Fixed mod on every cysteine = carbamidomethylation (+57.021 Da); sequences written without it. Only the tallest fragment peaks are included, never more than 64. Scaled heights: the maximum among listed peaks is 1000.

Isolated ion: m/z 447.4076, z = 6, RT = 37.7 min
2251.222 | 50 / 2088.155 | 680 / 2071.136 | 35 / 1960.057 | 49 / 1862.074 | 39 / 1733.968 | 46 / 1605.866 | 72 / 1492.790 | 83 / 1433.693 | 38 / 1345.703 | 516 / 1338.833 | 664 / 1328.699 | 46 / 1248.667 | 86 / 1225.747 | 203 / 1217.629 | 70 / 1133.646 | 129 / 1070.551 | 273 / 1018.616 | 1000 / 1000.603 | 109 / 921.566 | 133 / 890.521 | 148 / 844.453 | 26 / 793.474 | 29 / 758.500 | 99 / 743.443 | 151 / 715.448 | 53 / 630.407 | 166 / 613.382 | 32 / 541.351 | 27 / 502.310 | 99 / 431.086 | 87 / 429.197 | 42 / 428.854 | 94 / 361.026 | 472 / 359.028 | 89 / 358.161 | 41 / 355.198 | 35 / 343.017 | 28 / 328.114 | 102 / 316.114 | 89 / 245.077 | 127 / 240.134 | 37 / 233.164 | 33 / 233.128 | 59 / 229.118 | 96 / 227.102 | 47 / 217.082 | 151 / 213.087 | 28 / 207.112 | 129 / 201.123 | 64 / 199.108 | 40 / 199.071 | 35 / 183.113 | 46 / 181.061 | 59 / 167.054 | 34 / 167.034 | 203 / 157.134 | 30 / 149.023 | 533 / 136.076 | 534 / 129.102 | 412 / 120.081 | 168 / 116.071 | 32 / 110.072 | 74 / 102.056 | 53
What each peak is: 502.310 [y4]; 630.407 [y5]; 758.500 [y6]; 921.566 [y7]; 1018.616 [y8]; 1133.646 [y9]; 1248.667 [y10]; 1492.790 [y12]; 1605.866 [y13]; 1733.968 [y14]; 1862.074 [y15]; 2088.155 [y17]; 2251.222 [y18]; 229.118 [b2]; 358.161 [b3]; 429.197 [b4]; 129.102 [y1-H2O]; 613.382 [y5-NH3]; 1328.699 [y11-NH3]; 2071.136 [y17-NH3]; 1217.629 [y20-NH3++]; 201.123 [a2]; 199.108 [internal PE-CO]; 213.087 [internal PD]; 217.082 [internal DE-CO]; 227.102 [internal PE]; 245.077 [internal DE]; 316.114 [internal DEA]; 328.114 [internal PDD]; 355.198 [internal PEK]; 743.443 [internal PEKKLF]; 102.056 [immonium E]; 120.081 [immonium F]; 136.076 [immonium Y]
Interpretation: LDEAYPEKKLFPDDPYKKARQK
ID confidence: 99%
Close rivals: nothing close
Elemental formula: C123H191N31O36
Intensity explained: 55%
Protein match: Glutathione S-transferase omega-1 (Gsto1, O09131)
Residues: 93-114
Species: Mus musculus
Neutral mass: 2678.402 Da
Order not fixed by the main ion series: L1-D2, P6-E7, F11-P12, A19-K22

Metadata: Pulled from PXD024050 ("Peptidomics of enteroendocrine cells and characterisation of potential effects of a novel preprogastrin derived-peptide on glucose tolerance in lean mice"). The sample under study is from Mus musculus. A protease was not used on the sample before the peptides were measured. Recorded on Q Exactive.